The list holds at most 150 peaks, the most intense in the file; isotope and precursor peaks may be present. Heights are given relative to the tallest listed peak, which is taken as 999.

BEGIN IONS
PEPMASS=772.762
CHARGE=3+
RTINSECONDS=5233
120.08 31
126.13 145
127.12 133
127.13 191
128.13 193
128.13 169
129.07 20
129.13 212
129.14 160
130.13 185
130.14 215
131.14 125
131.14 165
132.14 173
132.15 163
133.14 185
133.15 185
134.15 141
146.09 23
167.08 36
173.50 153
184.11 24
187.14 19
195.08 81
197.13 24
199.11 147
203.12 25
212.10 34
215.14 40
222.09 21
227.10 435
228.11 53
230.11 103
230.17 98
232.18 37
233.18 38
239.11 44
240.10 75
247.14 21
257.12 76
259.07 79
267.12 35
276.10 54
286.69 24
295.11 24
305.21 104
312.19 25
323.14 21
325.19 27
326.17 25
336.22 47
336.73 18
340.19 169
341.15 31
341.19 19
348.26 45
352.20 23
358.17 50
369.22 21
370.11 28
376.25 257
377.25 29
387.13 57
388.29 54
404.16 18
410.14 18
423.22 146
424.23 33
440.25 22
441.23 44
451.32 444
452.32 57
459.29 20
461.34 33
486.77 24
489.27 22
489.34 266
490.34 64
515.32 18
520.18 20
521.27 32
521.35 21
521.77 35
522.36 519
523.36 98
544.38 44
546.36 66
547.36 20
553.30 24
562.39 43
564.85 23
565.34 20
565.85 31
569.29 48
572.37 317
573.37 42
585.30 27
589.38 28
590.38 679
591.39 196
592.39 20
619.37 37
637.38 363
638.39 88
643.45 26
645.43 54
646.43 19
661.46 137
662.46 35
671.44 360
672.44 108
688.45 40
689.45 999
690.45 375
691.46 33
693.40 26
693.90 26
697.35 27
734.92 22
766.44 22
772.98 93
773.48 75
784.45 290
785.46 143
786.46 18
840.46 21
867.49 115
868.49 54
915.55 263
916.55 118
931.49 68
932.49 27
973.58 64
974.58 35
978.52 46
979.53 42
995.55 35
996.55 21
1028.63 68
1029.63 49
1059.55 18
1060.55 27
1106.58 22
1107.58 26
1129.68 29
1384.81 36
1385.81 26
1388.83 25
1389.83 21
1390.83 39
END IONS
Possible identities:
* (+304.21)-ALTVPELTQQM(+15.99)FDAK(+304.21), probability 99%
Modifications: a TMTpro tag on the N-terminus, oxidation on M11 and a TMTpro tag on K15; Share of listed intensity explained: 82%; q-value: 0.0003; Precursor neutral mass: 2315.264 Da; Residues the ladder does not order: P5-E6
Interpreted peaks:
120.08  imm F
126.13  reporter ion
127.12  reporter ion
127.13  reporter ion
128.13  reporter ion
128.13  reporter ion
129.13  reporter ion
129.14  reporter ion
130.13  reporter ion
130.14  reporter ion
131.14  reporter ion
131.14  reporter ion
132.14  reporter ion
132.15  reporter ion
133.14  reporter ion
133.15  reporter ion
134.15  reporter ion
187.14  int(LT-CO)
197.13  int(VP)
199.11  int(PE-CO)
212.10  int(TQ-H2O)
215.14  int(LT)
227.10  int(PE)
228.11  int(PE) isotope
230.11  int(TQ)
257.12  int(QQ)
267.12  int(M(+15.99)F-CO)
276.10  int(QM(+15.99))
295.11  int(M(+15.99)F)
305.21  whole tag
326.17  int(VPE)
340.19  int(PEL)
341.19  int(PEL) isotope
348.26  a1
358.17  int(TQQ)
376.25  b1
377.25  b1 isotope
404.16  int(QQM(+15.99))
410.14  int(M(+15.99)FD)
441.23  int(PELT)
451.32  y1
452.32  y1 isotope
461.34  a2
489.34  b2
490.34  b2 isotope
521.27  y6-H2O(2+)
521.77  y6-H2O(2+) isotope
522.36  y2
523.36  y2 isotope
562.39  a3
569.29  int(PELTQ)
572.37  b3-H2O
573.37  b3-H2O isotope
585.30  y7-H2O(2+)
590.38  b3
591.39  b3 isotope
592.39  b3 2nd isotope
619.37  y3-H2O
637.38  y3
638.39  y3 isotope
661.46  a4
662.46  a4 isotope
671.44  b4-H2O
672.44  b4-H2O isotope
689.45  b4
690.45  b4 isotope
691.46  b4 2nd isotope
697.35  int(PELTQQ)
766.44  y4-H2O
784.45  y4
785.46  y4 isotope
786.46  y4 2nd isotope
867.49  y5-CH4SO
868.49  y5-CH4SO isotope
915.55  b6
916.55  b6 isotope
931.49  y5
932.49  y5 isotope
995.55  y6-CH4SO
996.55  y6-CH4SO isotope
1028.63  b7
1029.63  b7 isotope
1059.55  y6
1129.68  b8

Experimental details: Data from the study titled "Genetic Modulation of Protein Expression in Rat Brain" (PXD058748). The sample originates from Rattus norvegicus. Sample details: material: whole brain. Proteins were proteolysed with trypsin. Tandem mass spectra were obtained on Orbitrap Fusion by means of HCD fragmentation.